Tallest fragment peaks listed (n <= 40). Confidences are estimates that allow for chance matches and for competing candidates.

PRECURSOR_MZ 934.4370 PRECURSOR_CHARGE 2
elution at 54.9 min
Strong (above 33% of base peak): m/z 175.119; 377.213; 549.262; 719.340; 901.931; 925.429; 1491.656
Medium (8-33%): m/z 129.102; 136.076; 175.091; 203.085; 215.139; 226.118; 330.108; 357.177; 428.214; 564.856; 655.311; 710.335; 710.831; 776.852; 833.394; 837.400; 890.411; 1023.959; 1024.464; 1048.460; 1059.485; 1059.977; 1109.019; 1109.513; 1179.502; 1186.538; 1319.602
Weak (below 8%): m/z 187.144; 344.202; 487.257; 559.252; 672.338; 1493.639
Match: AMLDQLMGTSRDGDTTR
P(correct): 0.98
Other possibilities: n/a
PTMs: none
Elemental formula: C73H126N24O29S2
Intensity explained: 61%
Bond coverage: 8 of 16
Observed mass: 1866.859 Da
Fragment annotation:
175.091	a2
175.119	y1
203.085	b2
357.177	int(LDQ)
377.213	y3
549.262	y5
559.252	b5
655.311	y12^2
672.338	b6
710.335	y13-H2O^2
710.831	y13-NH3^2
719.340	y13^2
776.852	y14^2
833.394	y15^2
925.429	precursor-H2O^2
1179.502	y11-NH3
1319.602	b12
1491.656	b14

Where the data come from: The sample is from Mus musculus. Experimental condition: material: nuclear extract; extract: GFP-trap immunoprecipitate. Digestion protease: trypsin. Run on Q Exactive HF-X, fragmented with HCD.